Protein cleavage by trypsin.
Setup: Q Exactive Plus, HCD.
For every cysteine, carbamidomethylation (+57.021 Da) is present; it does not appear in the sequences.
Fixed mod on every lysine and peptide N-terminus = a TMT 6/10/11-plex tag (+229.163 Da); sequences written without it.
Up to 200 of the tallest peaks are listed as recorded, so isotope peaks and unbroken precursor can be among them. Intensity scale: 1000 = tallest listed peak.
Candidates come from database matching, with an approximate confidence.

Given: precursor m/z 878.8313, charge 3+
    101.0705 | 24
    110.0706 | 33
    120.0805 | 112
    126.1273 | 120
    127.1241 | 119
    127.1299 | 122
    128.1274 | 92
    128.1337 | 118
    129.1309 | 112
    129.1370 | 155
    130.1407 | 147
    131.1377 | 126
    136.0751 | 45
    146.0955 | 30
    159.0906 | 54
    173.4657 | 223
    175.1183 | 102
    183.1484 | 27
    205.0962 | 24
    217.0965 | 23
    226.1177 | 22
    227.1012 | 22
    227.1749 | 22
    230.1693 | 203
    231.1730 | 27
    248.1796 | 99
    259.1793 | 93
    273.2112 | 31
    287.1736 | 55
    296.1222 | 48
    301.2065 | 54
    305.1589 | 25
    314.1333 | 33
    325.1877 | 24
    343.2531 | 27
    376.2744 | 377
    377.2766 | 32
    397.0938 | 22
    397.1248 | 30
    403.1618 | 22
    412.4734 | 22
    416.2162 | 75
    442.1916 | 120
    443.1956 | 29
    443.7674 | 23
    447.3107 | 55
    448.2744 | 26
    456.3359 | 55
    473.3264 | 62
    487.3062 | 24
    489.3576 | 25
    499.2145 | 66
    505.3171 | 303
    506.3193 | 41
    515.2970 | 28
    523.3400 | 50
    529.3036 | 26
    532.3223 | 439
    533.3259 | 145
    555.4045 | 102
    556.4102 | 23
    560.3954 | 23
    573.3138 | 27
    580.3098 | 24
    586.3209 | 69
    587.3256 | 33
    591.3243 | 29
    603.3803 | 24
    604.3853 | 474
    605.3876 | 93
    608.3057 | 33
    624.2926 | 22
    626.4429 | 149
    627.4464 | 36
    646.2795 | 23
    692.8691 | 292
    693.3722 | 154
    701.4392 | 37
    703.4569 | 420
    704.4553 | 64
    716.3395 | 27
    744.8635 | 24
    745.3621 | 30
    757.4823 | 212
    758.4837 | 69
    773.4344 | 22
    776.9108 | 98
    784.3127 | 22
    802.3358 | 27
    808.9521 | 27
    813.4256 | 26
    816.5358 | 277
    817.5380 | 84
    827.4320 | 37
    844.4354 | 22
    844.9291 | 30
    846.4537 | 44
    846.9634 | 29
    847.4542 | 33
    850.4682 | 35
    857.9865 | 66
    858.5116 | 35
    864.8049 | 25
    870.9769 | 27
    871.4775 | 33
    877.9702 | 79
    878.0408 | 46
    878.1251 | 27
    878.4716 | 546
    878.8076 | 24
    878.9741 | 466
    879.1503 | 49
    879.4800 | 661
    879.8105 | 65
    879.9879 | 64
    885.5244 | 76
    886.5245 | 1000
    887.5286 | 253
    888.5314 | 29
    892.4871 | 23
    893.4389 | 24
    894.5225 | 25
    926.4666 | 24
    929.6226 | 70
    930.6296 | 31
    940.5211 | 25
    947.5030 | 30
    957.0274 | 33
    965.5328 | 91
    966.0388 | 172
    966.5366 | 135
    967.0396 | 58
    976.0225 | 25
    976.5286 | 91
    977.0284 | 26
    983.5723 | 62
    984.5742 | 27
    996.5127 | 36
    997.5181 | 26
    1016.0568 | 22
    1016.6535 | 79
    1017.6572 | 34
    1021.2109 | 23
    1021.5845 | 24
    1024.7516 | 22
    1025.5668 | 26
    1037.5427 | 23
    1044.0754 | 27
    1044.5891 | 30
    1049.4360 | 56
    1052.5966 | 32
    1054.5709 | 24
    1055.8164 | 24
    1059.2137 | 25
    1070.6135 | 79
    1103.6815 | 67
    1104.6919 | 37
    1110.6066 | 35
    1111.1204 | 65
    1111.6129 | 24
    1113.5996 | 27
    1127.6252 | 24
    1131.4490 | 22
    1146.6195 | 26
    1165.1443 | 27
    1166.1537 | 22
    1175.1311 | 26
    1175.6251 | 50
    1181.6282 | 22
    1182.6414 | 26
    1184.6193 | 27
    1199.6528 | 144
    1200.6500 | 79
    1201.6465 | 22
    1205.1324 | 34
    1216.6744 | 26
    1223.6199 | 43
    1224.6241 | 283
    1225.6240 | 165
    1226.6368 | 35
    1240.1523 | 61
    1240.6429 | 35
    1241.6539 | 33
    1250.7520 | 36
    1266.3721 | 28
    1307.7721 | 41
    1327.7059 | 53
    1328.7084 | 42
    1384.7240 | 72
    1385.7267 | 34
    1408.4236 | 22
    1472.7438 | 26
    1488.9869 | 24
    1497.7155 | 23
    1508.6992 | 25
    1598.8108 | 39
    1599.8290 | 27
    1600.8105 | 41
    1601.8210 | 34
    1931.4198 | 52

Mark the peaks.
* 101.0705 = immonium Q
* 120.0805 = immonium F
* 126.1273 = reporter ion
* 127.1241 = reporter ion
* 127.1299 = reporter ion
* 128.1274 = reporter ion
* 128.1337 = reporter ion
* 129.1309 = reporter ion
* 129.1370 = reporter ion
* 130.1407 = reporter ion
* 131.1377 = reporter ion
* 205.0962 = GF internal
* 227.1012 = EP internal
* 227.1749 = LL internal
* 230.1693 = intact tag
* 231.1730 = intact tag M+1
* 296.1222 = EPS-18 internal
* 314.1333 = EPS internal
* 343.2531 = b1
* 376.2744 = y1
* 377.2766 = y1 M+1
* 442.1916 = PSEQ internal
* 443.1956 = PSEQ internal M+1
* 456.3359 = b2
* 487.3062 = y2-18
* 499.2145 = PSEQG internal
* 505.3171 = y2
* 506.3193 = y2 M+1
* 555.4045 = b3
* 556.4102 = b3 M+1
* 604.3853 = y3
* 605.3876 = y3 M+1
* 626.4429 = b4
* 627.4464 = b4 M+1
* 646.2795 = PSEQGF internal
* 703.4569 = y4
* 704.4553 = y4 M+1
* 757.4823 = b5
* 758.4837 = b5 M+1
* 816.5358 = y5
* 817.5380 = y5 M+1
* 886.5245 = b6
* 887.5286 = b6 M+1
* 888.5314 = b6 M+2
* 929.6226 = y6
* 930.6296 = y6 M+1
* 983.5723 = b7
* 984.5742 = b7 M+1
* 996.5127 = y16-17^2
* 1016.6535 = y7
* 1017.6572 = y7 M+1
* 1052.5966 = b8-18
* 1070.6135 = b8
* 1103.6815 = y8
* 1104.6919 = y8 M+1
* 1146.6195 = y19^2
* 1199.6528 = b9
* 1200.6500 = b9 M+1
* 1201.6465 = b9 M+2
* 1250.7520 = y9
* 1307.7721 = y10
* 1327.7059 = b10
* 1328.7084 = b10 M+1
* 1384.7240 = b11
* 1385.7267 = b11 M+1
* 1600.8105 = b13-18
* 1601.8210 = b13-18 M+1

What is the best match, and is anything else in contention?
LLVAMEPSEQGFSSLLVVEK (0.99)